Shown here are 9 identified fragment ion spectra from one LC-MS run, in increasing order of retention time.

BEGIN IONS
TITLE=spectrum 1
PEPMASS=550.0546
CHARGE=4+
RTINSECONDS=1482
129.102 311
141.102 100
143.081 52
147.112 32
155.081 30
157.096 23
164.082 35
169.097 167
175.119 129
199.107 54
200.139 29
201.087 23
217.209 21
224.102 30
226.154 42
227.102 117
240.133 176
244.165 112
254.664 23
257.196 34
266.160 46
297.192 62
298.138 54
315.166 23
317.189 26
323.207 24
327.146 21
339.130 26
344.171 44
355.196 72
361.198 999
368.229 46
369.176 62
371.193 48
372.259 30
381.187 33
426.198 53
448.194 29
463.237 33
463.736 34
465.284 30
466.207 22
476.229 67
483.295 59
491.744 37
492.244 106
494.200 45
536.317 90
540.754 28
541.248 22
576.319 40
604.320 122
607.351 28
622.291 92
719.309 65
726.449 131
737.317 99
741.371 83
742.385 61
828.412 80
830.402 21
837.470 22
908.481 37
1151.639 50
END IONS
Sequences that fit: {"AAPAKPAAPAAEPEAQPEKKPK": "fairly confident, 90%"}
Monoisotopic mass: 2196.1903 Da
Bond coverage: 9 of 21
Order not fixed by the main ion series: A4-P6, A8-E12, P13-Q16, P17-K19
Fragment matches: 147.11 = y1 | 244.17 = y2 | 372.26 = y3 | 726.45 = y6 | 1151.64 = y10 | 576.32 = y10(2+) | 143.08 = b2 | 240.13 = b3 | 536.32 = b6 | 607.35 = b7 | 129.10 = y1-18 | 226.15 = y2-18

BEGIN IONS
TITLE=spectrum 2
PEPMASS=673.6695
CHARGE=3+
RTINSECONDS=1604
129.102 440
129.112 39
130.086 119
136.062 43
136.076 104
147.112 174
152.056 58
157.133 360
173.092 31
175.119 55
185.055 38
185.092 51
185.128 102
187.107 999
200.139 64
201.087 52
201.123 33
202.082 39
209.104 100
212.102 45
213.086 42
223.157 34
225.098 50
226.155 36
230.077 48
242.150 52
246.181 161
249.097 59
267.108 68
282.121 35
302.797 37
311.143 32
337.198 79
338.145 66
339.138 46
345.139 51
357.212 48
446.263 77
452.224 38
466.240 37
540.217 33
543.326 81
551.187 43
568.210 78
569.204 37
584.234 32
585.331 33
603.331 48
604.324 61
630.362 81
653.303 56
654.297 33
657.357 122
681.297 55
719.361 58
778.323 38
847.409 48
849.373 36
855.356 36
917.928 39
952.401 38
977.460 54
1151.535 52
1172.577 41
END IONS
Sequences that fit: {"ALGEKRETASEQDSAAEVK": "fairly confident, 90%"}
Monoisotopic mass: 2017.9916 Da
Bond coverage: 8 of 18
Order not fixed by the main ion series: A1-L2, E4-E11, S14-A15, A16-E17
Fragment matches: 147.11 = y1 | 246.18 = y2 | 446.26 = y4 | 604.32 = y6 | 719.36 = y7 | 847.41 = y8 | 917.93 = y17(2+) | 185.13 = b2 | 242.15 = b3 | 1172.58 = b11 | 129.10 = y1-18 | 130.09 = y1-17 | 357.21 = y3-18 | 157.13 = a2 | 345.14 = internal-SEQ | 129.11 = imm. R

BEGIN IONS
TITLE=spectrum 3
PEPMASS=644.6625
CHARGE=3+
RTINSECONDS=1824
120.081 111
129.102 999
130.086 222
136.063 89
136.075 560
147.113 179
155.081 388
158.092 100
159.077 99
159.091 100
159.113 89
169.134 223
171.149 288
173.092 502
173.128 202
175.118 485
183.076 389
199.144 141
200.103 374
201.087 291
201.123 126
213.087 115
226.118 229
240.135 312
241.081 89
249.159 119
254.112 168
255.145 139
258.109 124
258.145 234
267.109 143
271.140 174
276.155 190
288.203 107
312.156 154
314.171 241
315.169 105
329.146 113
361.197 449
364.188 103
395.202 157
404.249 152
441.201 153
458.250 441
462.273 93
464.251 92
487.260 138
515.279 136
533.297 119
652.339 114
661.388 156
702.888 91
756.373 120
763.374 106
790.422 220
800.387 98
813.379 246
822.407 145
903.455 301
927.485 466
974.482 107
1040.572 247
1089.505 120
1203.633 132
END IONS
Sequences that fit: {"EAAQESLYIHEKEKEK": "confident, 99%"}
Monoisotopic mass: 1930.9636 Da
Bond coverage: 10 of 15
Order not fixed by the main ion series: E1-A2, A3-L7
Fragment matches: 147.11 = y1 | 276.16 = y2 | 404.25 = y3 | 533.30 = y4 | 661.39 = y5 | 790.42 = y6 | 927.49 = y7 | 464.25 = y7(2+) | 1040.57 = y8 | 1203.63 = y9 | 201.09 = b2 | 129.10 = y1-18 | 130.09 = y1-17 | 258.15 = y2-18 | 515.28 = y4-18 | 822.41 = y13-17(2+) | 183.08 = b2-18 | 254.11 = b3-18 | 173.09 = a2 | 271.14 = internal-AAQ | 329.15 = internal-AQE | 364.19 = internal-SLY | 395.20 = internal-HEK | 136.08 = imm. Y

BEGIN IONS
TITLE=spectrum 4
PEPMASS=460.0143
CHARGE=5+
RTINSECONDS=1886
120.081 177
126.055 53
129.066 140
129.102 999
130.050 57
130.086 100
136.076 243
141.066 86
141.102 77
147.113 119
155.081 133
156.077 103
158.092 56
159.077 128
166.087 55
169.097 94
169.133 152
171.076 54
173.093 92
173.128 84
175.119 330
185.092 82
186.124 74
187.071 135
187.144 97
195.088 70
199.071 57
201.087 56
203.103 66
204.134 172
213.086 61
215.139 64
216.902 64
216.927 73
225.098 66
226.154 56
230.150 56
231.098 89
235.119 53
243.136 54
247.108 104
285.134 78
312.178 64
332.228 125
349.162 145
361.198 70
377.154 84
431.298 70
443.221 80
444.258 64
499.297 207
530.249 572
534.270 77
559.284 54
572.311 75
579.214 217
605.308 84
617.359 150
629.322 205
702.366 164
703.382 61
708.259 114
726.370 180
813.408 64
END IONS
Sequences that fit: {"EAGHSDEADTRSVQSPVSMHR": "fairly confident, 90%"}
Monoisotopic mass: 2295.0298 Da
Bond coverage: 8 of 20
Order not fixed by the main ion series: E1-A2, G3-Q14
Fragment matches: 175.12 = y1 | 312.18 = y2 | 443.22 = y3 | 530.25 = y4 | 629.32 = y5 | 726.37 = y6 | 813.41 = y7 | 201.09 = b2 | 158.09 = y1-17 | 377.15 = b4-18 | 579.21 = b6-18 | 708.26 = b7-18 | 173.09 = a2 | 444.26 = internal-TRSV

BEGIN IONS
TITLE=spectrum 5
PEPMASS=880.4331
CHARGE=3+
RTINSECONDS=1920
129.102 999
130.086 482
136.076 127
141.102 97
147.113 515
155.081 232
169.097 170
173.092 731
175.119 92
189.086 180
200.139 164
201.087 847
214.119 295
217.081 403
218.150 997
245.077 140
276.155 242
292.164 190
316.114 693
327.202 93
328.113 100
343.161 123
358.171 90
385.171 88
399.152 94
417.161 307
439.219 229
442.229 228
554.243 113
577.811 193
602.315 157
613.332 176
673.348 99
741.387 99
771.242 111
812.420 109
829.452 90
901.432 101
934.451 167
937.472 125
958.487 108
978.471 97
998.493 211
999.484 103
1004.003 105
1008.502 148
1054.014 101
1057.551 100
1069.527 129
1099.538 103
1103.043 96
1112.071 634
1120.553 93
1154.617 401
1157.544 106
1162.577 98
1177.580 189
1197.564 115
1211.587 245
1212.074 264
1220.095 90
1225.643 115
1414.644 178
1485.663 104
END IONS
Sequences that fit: {"AEDTPAVSRTEAGEAPVERAPSAEAK": "confident, 99%"}
Monoisotopic mass: 2638.2835 Da
Bond coverage: 12 of 25
Order not fixed by the main ion series: A1-E2, P5-E11, A12-E14, P16-V17, P21-E24
Fragment matches: 147.11 = y1 | 218.15 = y2 | 602.32 = y6 | 673.35 = y7 | 829.45 = y8 | 958.49 = y9 | 1154.62 = y11 | 577.81 = y11(2+) | 1225.64 = y12 | 613.33 = y12(2+) | 1112.07 = y22(2+) | 201.09 = b2 | 316.11 = b3 | 417.16 = b4 | 1157.54 = b11 | 1414.64 = b14 | 1211.59 = b24(2+) | 129.10 = y1-18 | 130.09 = y1-17 | 200.14 = y2-18 | 812.42 = y8-17 | 399.15 = b4-18 | 173.09 = a2 | 141.10 = internal-PA-28 | 169.10 = internal-PA | 189.09 = internal-DT-28 | 217.08 = internal-DT | 245.08 = internal-ED | 385.17 = internal-DTPA

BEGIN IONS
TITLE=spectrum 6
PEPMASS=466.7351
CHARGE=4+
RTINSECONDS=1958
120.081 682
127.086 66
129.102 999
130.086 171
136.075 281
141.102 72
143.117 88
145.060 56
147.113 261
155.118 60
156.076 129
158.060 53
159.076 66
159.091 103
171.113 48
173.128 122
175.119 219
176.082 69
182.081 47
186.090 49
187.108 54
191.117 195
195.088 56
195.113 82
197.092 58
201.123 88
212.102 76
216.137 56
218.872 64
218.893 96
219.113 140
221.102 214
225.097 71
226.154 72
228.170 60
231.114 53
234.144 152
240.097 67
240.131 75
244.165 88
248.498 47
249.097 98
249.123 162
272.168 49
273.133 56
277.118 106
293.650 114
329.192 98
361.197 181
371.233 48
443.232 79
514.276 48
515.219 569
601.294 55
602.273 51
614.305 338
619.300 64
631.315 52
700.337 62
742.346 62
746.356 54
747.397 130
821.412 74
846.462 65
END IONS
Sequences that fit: {"ADRGDVQFEVKQQESK": "fairly confident, 90%"}
Monoisotopic mass: 1862.9123 Da
Bond coverage: 7 of 15
Order not fixed by the main ion series: A1-D5, V6-Q7, F8-E9, Q12-E14
Fragment matches: 147.11 = y1 | 234.14 = y2 | 619.30 = y5 | 747.40 = y6 | 846.46 = y7 | 515.22 = b5 | 742.35 = b7 | 129.10 = y1-18 | 130.09 = y1-17 | 216.14 = y2-18 | 601.29 = y5-18 | 602.27 = y5-17 | 614.31 = b11-18(2+) | 159.08 = a2 | 120.08 = imm. F

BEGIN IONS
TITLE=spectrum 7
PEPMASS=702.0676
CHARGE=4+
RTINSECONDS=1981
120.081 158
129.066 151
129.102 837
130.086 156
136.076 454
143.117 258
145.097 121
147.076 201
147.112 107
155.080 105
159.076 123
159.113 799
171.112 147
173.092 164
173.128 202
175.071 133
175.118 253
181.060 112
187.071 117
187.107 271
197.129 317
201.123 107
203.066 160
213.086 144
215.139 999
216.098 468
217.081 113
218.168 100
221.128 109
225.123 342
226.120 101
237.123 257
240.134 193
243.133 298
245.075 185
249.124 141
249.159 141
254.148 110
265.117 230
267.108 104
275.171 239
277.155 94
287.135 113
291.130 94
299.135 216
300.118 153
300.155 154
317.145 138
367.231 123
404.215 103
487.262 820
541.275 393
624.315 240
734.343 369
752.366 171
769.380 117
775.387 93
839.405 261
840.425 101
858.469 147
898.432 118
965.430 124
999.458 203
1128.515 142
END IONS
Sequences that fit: {"SVSQTYLEDADEPSDSNKSQHPSQR": "fairly confident, 90%"}
Monoisotopic mass: 2804.2485 Da
Bond coverage: 8 of 24
Order not fixed by the main ion series: S1-V2, S3-E12, P13-S16, N17-K18, P22-Q24
Fragment matches: 175.12 = y1 | 487.26 = y4 | 624.32 = y5 | 752.37 = y6 | 839.41 = y7 | 541.28 = y9(2+) | 734.34 = y13(2+) | 187.11 = b2 | 159.11 = a2 | 299.14 = internal-SQT-18 | 300.12 = internal-PSD | 317.15 = internal-SQT | 136.08 = imm. Y

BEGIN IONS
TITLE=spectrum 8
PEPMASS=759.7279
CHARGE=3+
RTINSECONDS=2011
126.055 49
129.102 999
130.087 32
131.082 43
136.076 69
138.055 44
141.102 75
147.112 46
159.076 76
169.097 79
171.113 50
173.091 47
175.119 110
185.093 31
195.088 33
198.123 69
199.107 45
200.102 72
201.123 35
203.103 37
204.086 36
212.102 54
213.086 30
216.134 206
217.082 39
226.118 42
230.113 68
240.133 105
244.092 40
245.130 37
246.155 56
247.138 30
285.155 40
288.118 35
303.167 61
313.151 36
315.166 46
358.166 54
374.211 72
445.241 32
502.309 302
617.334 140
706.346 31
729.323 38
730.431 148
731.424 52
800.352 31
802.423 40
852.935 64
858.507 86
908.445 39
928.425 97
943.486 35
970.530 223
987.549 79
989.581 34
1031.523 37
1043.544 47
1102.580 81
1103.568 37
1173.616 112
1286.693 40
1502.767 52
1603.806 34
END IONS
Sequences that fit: {"SKSAAQTTSELADEKLDKQAR": "confident, 99%"}
Monoisotopic mass: 2276.1608 Da
Bond coverage: 17 of 20
Order not fixed by the main ion series: S1-K2, S9-E10
Fragment matches: 175.12 = y1 | 246.16 = y2 | 374.21 = y3 | 502.31 = y4 | 617.33 = y5 | 730.43 = y6 | 858.51 = y7 | 987.55 = y8 | 1102.58 = y9 | 1173.62 = y10 | 1286.69 = y11 | 1502.77 = y13 | 1603.81 = y14 | 802.42 = y14(2+) | 852.94 = y15(2+) | 1031.52 = y19(2+) | 216.13 = b2 | 303.17 = b3 | 445.24 = b5 | 970.53 = y8-17 | 908.45 = y16-17(2+) | 198.12 = b2-18 | 199.11 = b2-17 | 285.16 = b3-18 | 943.49 = b18-18(2+) | 131.08 = internal-SA-28 | 159.08 = internal-SA | 185.09 = internal-TT-18 | 200.10 = internal-AQ | 203.10 = internal-TT | 212.10 = internal-QT-18 | 217.08 = internal-SE | 230.11 = internal-QT

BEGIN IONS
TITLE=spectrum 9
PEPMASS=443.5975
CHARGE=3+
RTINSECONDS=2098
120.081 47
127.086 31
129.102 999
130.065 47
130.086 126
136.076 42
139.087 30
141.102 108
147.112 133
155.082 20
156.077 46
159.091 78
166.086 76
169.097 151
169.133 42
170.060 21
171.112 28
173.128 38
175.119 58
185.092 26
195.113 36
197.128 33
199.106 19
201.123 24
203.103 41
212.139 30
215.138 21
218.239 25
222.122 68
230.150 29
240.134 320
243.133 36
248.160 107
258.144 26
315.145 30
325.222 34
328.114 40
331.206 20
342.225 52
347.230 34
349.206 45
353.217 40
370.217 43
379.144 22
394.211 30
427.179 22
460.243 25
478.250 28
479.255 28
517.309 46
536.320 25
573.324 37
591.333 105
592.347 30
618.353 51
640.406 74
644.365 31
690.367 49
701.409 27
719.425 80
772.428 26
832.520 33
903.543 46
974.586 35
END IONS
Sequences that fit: {"EKPAALKLETTK": "confident, 99%"}
Monoisotopic mass: 1327.7711 Da
Bond coverage: 10 of 11
Order not fixed by the main ion series: E1-K2
Fragment matches: 147.11 = y1 | 248.16 = y2 | 349.21 = y3 | 478.25 = y4 | 591.33 = y5 | 719.43 = y6 | 832.52 = y7 | 903.54 = y8 | 974.59 = y9 | 536.32 = y10(2+) | 258.14 = b2 | 129.10 = y1-18 | 130.09 = y1-17 | 460.24 = y4-18 | 573.32 = y5-18 | 701.41 = y6-18 | 240.13 = b2-18 | 169.10 = b3-18(2+) | 479.26 = b5-18 | 592.35 = b6-18 | 230.15 = a2 | 353.22 = internal-PAAL

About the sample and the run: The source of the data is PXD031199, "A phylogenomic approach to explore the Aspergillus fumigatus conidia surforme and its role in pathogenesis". Experimental condition: material: conidial surface peptides (trypsin shaving); medium: potato dextrose agar. Digested with trypsin. Mass spectrometer used: Q Exactive HF.